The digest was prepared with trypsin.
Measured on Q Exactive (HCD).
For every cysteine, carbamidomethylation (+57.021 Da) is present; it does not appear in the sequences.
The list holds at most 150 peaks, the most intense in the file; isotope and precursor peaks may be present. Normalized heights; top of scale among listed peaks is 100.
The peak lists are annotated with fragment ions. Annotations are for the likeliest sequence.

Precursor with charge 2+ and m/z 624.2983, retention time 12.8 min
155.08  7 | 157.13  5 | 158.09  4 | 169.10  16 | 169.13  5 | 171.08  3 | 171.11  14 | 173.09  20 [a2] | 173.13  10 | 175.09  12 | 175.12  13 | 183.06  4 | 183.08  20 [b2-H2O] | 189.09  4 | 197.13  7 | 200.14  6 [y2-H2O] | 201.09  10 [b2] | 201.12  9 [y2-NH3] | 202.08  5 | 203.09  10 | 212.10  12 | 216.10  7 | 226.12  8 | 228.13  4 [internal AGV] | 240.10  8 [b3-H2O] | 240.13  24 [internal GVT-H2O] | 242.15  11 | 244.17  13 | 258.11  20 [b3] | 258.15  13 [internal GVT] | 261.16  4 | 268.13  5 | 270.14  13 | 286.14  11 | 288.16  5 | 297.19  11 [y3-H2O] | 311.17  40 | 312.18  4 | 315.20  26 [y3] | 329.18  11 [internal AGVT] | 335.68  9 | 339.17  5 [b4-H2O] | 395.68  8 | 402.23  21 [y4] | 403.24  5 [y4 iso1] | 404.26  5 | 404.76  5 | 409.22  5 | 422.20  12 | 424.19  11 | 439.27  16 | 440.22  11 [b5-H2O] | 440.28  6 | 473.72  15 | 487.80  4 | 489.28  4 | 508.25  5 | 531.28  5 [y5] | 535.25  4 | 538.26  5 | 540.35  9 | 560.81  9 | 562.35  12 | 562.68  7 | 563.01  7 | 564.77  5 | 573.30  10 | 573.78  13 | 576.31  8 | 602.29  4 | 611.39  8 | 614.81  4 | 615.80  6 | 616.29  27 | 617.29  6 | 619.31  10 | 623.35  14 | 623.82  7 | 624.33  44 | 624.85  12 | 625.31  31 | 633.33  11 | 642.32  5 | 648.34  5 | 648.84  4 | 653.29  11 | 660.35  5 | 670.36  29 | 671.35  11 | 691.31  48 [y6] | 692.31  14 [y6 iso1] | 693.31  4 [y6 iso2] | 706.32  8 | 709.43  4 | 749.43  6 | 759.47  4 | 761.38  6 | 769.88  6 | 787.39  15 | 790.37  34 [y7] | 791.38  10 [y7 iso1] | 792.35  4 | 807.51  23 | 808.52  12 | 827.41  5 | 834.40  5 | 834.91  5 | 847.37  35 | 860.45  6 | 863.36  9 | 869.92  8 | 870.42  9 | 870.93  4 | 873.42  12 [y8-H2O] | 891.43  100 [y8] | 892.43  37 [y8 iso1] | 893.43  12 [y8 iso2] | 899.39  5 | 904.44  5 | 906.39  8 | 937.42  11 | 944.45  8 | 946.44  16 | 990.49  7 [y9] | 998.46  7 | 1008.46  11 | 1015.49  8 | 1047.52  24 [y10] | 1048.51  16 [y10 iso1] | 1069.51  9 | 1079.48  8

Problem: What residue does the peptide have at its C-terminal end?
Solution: Residue: lysine (K).

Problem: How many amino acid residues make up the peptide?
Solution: The peptide is 12 residues long.

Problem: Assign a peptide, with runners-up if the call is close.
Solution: EAGVTVCESPAK
Posterior probability: 99%